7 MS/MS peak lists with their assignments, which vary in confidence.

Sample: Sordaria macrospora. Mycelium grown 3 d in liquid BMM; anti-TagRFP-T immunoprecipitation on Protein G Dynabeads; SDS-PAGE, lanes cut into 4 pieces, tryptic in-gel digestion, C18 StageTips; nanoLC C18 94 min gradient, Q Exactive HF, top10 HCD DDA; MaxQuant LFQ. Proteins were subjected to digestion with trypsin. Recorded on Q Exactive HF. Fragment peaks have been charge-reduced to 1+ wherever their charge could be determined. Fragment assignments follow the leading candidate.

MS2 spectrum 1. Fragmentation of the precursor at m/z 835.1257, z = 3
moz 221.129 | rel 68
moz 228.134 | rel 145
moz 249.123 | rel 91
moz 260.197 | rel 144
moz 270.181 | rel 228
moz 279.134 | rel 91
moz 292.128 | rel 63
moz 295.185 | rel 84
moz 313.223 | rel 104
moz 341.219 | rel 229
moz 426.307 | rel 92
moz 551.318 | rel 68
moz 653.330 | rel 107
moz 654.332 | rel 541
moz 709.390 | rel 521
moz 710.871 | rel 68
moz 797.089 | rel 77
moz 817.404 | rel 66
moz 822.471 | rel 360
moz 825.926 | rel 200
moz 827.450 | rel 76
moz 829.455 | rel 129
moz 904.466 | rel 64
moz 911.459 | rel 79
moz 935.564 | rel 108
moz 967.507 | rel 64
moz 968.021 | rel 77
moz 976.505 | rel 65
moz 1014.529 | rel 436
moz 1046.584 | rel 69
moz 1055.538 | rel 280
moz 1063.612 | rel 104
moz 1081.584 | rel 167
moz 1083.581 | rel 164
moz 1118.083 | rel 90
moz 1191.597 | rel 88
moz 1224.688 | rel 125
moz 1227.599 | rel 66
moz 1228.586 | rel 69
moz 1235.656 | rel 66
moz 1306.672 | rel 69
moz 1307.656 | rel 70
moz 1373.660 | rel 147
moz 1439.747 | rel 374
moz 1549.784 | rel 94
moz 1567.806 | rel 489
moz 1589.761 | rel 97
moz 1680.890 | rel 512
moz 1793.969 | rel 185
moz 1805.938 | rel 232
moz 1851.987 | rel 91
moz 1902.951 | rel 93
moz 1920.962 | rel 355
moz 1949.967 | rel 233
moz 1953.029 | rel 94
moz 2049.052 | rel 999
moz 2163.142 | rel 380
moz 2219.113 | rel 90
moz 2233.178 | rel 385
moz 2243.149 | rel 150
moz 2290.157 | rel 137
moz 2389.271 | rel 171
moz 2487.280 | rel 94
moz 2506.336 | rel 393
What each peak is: [(260.197, "y2"), (551.318, "y4"), (709.390, "y6"), (822.471, "y7"), (1063.612, "y9"), (1235.656, "y11"), (1805.938, "y16"), (1920.962, "y17"), (2049.052, "y18"), (1081.584, "y19²⁺"), (2233.178, "y20"), (2389.271, "y22"), (797.089, "y22³⁺"), (270.181, "b3"), (341.219, "b4"), (1083.581, "b10"), (1439.747, "b14"), (1567.806, "b15"), (1680.890, "b16"), (1793.969, "b17"), (2243.149, "b21"), (1046.584, "y9-NH3"), (1902.951, "y17-H2O"), (1549.784, "b15-H2O"), (313.223, "a4"), (228.134, "int. GVA"), (292.128, "int. YQ")]
ID: LGVALKDDRDIAGDQLLGTYQIK with an M+1 precursor (confidence 0.99)
Calculated monoisotopic mass: 2501.3490 Da

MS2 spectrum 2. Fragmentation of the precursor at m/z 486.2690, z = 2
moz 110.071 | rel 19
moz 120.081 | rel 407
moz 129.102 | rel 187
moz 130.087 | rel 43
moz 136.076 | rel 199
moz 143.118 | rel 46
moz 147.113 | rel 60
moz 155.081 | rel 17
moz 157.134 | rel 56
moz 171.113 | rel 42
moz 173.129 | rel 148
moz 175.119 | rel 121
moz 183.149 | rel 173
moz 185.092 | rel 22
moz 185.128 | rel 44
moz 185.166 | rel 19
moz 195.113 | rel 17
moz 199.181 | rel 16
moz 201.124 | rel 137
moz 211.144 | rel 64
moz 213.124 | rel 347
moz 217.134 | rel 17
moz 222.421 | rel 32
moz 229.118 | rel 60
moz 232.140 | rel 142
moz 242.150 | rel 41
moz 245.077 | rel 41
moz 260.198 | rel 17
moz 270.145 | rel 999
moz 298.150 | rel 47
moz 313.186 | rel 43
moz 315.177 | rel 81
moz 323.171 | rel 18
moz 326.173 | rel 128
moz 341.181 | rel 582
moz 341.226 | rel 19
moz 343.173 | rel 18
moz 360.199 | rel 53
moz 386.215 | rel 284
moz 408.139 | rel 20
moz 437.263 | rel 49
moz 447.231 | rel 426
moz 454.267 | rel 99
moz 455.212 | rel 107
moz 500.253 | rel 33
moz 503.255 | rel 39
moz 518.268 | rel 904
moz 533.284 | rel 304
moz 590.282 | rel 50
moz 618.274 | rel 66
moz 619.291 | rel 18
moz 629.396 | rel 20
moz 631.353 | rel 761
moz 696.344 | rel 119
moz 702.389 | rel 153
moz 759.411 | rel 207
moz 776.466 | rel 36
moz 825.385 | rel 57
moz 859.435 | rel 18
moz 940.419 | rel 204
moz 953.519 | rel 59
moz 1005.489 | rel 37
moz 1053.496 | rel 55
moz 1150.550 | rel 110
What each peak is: [(175.119, "y1"), (232.140, "y2"), (360.199, "y3"), (447.231, "y4"), (518.268, "y5"), (631.353, "y6"), (702.389, "y7"), (759.411, "y8"), (213.124, "b2"), (270.145, "b3"), (341.181, "b4"), (454.267, "b5"), (343.173, "y3-NH3"), (500.253, "y5-H2O"), (195.113, "b2-H2O"), (323.171, "b4-H2O"), (185.128, "a2"), (242.150, "a3"), (313.186, "a4")]
ID: [Formyl]-IAGALASQGR (confidence 0.90)
Calculated monoisotopic mass: 970.5196 Da

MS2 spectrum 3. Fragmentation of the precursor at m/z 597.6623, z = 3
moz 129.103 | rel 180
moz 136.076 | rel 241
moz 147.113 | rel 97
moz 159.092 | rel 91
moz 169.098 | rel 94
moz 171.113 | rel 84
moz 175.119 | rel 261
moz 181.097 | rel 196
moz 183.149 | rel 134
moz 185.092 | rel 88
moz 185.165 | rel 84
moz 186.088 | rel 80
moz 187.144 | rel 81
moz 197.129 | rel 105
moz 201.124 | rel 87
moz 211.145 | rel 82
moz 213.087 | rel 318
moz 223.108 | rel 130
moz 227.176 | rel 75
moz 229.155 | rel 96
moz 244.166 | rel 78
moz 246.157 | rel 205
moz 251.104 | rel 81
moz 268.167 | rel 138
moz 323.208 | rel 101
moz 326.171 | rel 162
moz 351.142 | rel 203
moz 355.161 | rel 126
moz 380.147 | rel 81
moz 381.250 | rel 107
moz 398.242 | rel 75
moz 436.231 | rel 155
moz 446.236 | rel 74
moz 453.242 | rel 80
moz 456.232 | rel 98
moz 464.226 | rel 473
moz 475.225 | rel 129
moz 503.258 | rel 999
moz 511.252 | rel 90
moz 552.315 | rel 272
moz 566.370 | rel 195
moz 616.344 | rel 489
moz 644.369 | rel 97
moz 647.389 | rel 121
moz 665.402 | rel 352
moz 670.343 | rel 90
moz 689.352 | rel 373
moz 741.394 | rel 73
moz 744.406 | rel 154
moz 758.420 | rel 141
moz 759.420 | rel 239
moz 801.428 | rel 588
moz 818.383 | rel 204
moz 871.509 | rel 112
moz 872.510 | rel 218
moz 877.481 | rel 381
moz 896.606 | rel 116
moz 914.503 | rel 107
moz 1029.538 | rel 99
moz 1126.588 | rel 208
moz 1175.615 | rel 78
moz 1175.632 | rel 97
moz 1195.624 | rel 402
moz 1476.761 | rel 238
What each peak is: [(175.119, "y1"), (246.157, "y2"), (446.236, "y4"), (503.258, "y5"), (616.344, "y6"), (744.406, "y7"), (801.428, "y8"), (914.503, "y9"), (1029.538, "y10"), (1126.588, "y11"), (453.242, "b5"), (552.315, "b6"), (665.402, "b7"), (877.481, "b9"), (1175.632, "b12"), (647.389, "b7-H2O"), (268.167, "int. PAV"), (326.171, "int. LPD"), (381.250, "int. PAVL"), (511.252, "int. PDLGQ")]
ID: [Formyl]-AGKPAVLPDLGQIGAEAR (confidence 0.90)
Calculated monoisotopic mass: 1789.9686 Da

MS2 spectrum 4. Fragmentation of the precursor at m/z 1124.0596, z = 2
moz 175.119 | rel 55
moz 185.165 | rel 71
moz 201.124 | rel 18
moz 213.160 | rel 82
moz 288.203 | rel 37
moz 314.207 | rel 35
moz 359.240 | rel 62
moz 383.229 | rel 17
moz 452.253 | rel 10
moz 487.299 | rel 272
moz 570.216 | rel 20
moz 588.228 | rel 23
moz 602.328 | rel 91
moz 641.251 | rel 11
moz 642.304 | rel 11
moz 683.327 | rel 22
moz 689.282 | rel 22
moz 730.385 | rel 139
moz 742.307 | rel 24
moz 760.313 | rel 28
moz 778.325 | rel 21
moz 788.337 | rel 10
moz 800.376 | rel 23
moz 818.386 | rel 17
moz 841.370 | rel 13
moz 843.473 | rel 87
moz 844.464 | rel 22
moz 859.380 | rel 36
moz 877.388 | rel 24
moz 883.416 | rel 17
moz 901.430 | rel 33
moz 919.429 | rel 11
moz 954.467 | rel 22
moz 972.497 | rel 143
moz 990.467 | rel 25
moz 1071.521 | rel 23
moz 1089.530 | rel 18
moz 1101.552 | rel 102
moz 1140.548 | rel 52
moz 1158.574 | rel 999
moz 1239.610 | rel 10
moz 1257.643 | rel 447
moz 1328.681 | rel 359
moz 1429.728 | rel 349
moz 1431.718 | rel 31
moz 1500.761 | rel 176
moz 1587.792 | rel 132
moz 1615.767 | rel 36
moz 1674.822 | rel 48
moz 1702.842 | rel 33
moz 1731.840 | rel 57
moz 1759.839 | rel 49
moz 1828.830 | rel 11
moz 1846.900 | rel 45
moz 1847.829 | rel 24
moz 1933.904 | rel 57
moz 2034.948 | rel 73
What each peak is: [(175.119, "y1"), (288.203, "y2"), (359.240, "y3"), (487.299, "y5"), (602.328, "y6"), (730.385, "y7"), (843.473, "y8"), (972.497, "y9"), (1101.552, "y10"), (1158.574, "y11"), (1257.643, "y12"), (1328.681, "y13"), (1429.728, "y14"), (1500.761, "y15"), (1587.792, "y16"), (1674.822, "y17"), (1731.840, "y18"), (1933.904, "y20"), (2034.948, "y21"), (213.160, "b2"), (314.207, "b3"), (818.386, "b9"), (919.429, "b10"), (990.467, "b11"), (1089.530, "b12"), (1140.548, "y11-H2O"), (383.229, "b4-H2O"), (642.304, "b7-H2O"), (800.376, "b9-H2O"), (901.430, "b10-H2O"), (1071.521, "b12-H2O"), (185.165, "a2"), (201.124, "int. VT")]
ID: IVTSS[Formyl]GSSATAVGEEIQDGAALR (confidence 0.70); or IVTSSGS[Formyl]SATAVGEEIQDGAALR (confidence 0.20)

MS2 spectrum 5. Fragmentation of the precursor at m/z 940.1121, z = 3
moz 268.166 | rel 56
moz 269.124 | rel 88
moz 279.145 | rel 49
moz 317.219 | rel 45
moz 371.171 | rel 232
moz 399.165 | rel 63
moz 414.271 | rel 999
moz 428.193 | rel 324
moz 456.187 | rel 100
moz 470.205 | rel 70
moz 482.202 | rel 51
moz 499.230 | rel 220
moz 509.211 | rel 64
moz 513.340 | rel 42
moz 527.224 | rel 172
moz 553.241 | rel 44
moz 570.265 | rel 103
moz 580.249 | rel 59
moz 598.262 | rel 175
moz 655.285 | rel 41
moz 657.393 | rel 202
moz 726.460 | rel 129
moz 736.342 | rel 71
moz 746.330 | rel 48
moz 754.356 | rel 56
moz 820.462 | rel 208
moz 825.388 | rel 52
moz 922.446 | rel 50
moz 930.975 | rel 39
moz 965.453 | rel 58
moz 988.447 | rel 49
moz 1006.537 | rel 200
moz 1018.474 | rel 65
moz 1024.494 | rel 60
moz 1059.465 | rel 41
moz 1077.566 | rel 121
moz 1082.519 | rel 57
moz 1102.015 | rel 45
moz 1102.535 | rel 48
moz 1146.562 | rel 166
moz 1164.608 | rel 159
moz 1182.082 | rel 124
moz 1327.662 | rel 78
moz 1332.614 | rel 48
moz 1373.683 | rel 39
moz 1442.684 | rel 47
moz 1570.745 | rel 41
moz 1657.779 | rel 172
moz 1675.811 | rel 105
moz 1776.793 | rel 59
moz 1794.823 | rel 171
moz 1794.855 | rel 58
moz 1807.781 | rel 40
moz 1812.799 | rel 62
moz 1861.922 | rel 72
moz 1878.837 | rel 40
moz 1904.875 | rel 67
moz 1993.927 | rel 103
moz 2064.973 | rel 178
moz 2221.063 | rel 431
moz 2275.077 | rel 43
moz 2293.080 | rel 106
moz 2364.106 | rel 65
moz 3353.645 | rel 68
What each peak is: [(317.219, "y3"), (414.271, "y4"), (513.340, "y5"), (657.393, "y7"), (820.462, "y8"), (1006.537, "y9"), (1077.566, "y10"), (1164.608, "y11"), (1327.662, "y12"), (1442.684, "y13"), (1570.745, "y14"), (1657.779, "y15"), (1794.855, "y16"), (1993.927, "y18"), (2064.973, "y19"), (1082.519, "y20²⁺"), (2221.063, "y21"), (1146.562, "y22²⁺"), (1182.082, "y23²⁺"), (1332.614, "y26²⁺"), (456.187, "b5"), (527.224, "b6"), (598.262, "b7"), (655.285, "b8"), (754.356, "b9"), (825.388, "b10"), (1024.494, "b12"), (746.330, "b16²⁺"), (1812.799, "b19"), (1904.875, "y17-H2O"), (1102.015, "y21-H2O²⁺"), (1102.535, "y21-NH3²⁺"), (2275.077, "y22-NH3"), (509.211, "b6-H2O"), (580.249, "b7-H2O"), (736.342, "b9-H2O"), (428.193, "a5"), (499.230, "a6"), (570.265, "a7"), (268.166, "int. PGL"), (399.165, "int. PN[Ammonia-loss]GF"), (470.205, "int. PN[Ammonia-loss]GFA")]
ID: GPN[Ammonia-loss]GFAAGVAAQHSQDYSAWYGSVPGLK (confidence 0.55)

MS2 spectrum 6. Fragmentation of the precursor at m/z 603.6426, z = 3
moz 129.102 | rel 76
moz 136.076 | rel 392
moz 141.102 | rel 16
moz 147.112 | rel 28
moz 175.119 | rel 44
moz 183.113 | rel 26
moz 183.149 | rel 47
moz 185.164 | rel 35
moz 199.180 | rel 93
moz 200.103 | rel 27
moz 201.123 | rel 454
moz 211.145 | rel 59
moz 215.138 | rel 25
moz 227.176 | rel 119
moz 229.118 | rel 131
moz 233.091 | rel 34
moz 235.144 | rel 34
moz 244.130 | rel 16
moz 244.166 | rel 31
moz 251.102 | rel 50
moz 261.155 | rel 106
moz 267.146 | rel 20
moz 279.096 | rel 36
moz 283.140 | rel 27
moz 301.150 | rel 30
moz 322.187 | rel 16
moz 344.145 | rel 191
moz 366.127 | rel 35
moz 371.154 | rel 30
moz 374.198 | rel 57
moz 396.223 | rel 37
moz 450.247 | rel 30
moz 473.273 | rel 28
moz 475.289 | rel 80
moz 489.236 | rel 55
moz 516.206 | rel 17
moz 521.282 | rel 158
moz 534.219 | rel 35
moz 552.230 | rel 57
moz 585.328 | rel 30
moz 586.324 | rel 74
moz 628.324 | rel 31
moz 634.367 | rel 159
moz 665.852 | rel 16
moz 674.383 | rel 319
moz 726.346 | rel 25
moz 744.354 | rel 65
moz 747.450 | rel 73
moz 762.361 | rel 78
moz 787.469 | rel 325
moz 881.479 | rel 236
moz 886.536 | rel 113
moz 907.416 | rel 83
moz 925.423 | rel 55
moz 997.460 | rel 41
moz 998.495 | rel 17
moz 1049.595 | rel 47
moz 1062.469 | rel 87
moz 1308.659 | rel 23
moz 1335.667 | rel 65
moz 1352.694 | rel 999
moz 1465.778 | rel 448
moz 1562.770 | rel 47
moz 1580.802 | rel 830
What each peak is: [(175.119, "y1"), (322.187, "y2"), (450.247, "y3"), (521.282, "y4"), (634.367, "y5"), (747.450, "y6"), (628.324, "y10²⁺"), (1352.694, "y11"), (1465.778, "y12"), (1580.802, "y13"), (229.118, "b2"), (344.145, "b3"), (1062.469, "b9"), (1335.667, "y11-NH3"), (201.123, "a2"), (183.149, "int. LP-CO"), (199.180, "int. LL-CO"), (200.103, "int. AQ"), (211.145, "int. LP"), (227.176, "int. LL")]
ID: DLDLPTQQELLAQFR, carrying a sodium ion in place of a proton (+21.982 Da) at an undetermined site (confidence 0.90)

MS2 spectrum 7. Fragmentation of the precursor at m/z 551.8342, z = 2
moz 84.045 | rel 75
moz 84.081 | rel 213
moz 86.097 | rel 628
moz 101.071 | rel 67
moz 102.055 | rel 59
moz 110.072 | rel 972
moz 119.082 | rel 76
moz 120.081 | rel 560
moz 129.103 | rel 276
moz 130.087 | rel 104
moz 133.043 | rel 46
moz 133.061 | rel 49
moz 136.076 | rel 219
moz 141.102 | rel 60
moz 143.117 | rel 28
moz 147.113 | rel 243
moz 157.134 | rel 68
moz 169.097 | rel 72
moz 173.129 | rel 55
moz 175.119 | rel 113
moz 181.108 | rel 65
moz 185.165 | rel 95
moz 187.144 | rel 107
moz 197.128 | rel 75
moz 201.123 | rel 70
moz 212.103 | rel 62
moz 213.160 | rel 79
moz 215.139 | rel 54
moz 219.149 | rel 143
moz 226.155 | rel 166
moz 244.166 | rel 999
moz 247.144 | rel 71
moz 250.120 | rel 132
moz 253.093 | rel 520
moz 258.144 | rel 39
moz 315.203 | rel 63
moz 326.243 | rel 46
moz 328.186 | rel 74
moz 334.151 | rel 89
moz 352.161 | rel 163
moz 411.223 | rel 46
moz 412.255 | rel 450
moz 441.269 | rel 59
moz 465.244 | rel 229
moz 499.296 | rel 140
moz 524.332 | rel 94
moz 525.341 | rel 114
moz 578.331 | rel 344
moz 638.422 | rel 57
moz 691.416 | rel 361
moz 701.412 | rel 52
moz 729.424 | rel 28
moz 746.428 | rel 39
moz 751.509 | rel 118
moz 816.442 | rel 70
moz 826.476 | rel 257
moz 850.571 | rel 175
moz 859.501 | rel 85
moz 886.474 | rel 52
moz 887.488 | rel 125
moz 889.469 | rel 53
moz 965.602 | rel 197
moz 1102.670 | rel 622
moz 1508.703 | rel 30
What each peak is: [(147.113, "y1"), (244.166, "y2"), (315.203, "y3"), (412.255, "y4"), (525.341, "y5"), (638.422, "y6"), (751.509, "y7"), (850.571, "y8"), (965.602, "y9"), (253.093, "b2"), (352.161, "b3"), (465.244, "b4"), (578.331, "b5"), (691.416, "b6"), (859.501, "b8"), (129.103, "y1-H2O"), (130.087, "y1-NH3"), (226.155, "y2-H2O"), (334.151, "b3-H2O"), (1102.670, "parent"), (141.102, "int. PA-CO"), (169.097, "int. PA"), (185.165, "int. VL-CO"), (213.160, "int. VL"), (326.243, "int. VLL"), (328.186, "int. DVL"), (441.269, "int. DVLL"), (84.081, "K-NH3 immonium"), (86.097, "L/I immonium"), (110.072, "H immonium")]
ID: HDVLLLPAPK (confidence 0.99)
Calculated monoisotopic mass: 1101.6546 Da